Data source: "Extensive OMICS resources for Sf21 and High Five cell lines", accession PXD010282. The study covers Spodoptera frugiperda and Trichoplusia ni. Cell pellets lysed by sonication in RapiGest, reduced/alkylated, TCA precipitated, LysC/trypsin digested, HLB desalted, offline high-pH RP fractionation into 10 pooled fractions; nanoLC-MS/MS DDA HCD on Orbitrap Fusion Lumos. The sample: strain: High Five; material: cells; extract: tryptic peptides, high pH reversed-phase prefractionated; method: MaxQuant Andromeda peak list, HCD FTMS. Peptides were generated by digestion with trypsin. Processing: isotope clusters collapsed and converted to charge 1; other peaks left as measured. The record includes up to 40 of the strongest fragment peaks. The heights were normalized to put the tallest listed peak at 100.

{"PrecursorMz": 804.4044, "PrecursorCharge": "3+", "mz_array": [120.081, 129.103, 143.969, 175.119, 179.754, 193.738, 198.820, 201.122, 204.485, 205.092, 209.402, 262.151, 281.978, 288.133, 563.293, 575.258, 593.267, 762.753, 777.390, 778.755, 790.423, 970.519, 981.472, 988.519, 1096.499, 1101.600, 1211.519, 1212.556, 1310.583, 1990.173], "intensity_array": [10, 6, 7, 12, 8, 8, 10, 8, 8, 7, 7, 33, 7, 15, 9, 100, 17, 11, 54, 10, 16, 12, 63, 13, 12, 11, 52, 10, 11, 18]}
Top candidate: LNPQHTVPTLVDDGFSIWESR (fairly high)
Formula: C108H163N29O34 | Theoretical neutral mass: 2410.1917 Da | Precursor error: -0.1 ppm | Intensity explained: 56% | Bond coverage: 9 of 20 | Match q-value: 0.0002 | Protein: Glutathione S-transferase 1 (SFRICE000657.2, A0A2H1WG21) | Location: 48-68 | Protein's organism: Spodoptera frugiperda | Order not shown by the fragments: L1-V7, P8-T9, G14-F15, S16-E19
Peak annotations: y1 (175.12) | y2 (262.15) | y6 (777.39) | y8 (981.47) | y9 (1096.50) | y10 (1211.52) | y11 (1310.58) | b7 (790.42) | b9 (988.52) | b10 (1101.60) | b9-H2O (970.52) | TV internal (201.12) | PQHTV internal (563.29) | imm(F) (120.08)